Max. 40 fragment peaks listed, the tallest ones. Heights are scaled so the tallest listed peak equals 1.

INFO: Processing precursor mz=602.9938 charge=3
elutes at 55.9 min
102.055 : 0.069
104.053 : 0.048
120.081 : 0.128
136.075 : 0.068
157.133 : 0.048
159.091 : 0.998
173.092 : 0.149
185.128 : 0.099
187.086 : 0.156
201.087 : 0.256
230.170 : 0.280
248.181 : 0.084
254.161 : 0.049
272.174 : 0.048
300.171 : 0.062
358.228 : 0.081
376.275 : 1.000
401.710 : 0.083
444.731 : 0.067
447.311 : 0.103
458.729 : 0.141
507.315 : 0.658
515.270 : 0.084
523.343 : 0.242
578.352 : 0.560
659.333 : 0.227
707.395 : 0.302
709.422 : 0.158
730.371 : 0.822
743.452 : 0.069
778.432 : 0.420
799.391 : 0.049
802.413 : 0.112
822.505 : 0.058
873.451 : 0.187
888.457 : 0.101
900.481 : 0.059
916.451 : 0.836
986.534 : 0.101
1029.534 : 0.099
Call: [TMT6plex]-QWDAWIAEAMK[TMT6plex] (99%)
PTMs: a TMT 6/10/11-plex tag on the N-terminus and a TMT 6/10/11-plex tag on K11
Mass error: +3.1 ppm
Protein: Glycine betaine/L-proline ABC transporter substrate-binding protein ProX (proX, A0A6P1ZF96)
Position in protein: 330-340
Observed mass: 1805.960 Da
Order not fixed by the main ion series: W2-D3
Peak annotations: immonium E (102.06) | immonium M (104.05) | IA-CO internal (157.13) | immonium W (159.09) | AE-CO internal (173.09) | IA internal (185.13) | AE internal (201.09) | cleaved tag (230.17) | y2++ (254.16) | WI-CO internal (272.17) | WI internal (300.17) | b1+ (358.23) | y1+ (376.28) | y2+ (507.32) | y3+ (578.35) | b3+ (659.33) | y4+ (707.40) | b4+ (730.37) | y5+ (778.43) | a5+ (888.46) | b5+ (916.45) | b6+ (1029.53)

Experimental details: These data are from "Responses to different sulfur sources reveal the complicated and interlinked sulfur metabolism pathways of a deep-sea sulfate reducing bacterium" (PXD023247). Taxon: Oceanidesulfovibrio marinus. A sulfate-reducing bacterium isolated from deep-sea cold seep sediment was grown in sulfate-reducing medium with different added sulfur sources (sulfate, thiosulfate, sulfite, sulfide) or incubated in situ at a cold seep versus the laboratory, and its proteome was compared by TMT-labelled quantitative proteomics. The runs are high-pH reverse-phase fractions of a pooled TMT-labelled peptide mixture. The sample: run type: fraction series; strain: CS1; material: cells. Enzyme: trypsin. Peptides were fragmented with HCD and the spectra were recorded on Q Exactive Plus.